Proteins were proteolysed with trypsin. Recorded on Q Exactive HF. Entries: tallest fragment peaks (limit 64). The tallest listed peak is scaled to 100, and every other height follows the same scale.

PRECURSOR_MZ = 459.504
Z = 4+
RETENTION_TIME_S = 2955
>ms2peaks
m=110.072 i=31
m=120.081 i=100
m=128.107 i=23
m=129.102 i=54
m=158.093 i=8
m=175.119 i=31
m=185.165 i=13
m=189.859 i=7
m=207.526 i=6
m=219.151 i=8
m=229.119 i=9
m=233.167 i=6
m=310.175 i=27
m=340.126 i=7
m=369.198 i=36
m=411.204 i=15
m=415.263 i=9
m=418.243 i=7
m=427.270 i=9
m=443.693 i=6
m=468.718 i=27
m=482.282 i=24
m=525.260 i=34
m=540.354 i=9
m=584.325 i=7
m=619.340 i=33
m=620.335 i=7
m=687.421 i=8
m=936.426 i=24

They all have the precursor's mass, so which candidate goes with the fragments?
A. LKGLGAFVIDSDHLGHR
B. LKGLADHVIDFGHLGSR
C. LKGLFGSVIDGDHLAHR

A, peptide LKGLGAFVIDSDHLGHR. Matched b and y ions by option: 11 for A, 1 for B and 1 for C.

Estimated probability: 98%
Annotated peaks: 110.072 [imm. H] | 120.081 [imm. F] | 158.093 [y1-NH3] | 175.119 [y1] | 229.119 [internal-ID] | 310.175 [y5^2] | 340.126 [internal-SDH] | 369.198 [y3] | 411.204 [y7^2] | 468.718 [y8^2] | 482.282 [y4] | 525.260 [y9^2] | 540.354 [b6] | 619.340 [y5] | 687.421 [b7] | 936.426 [y8]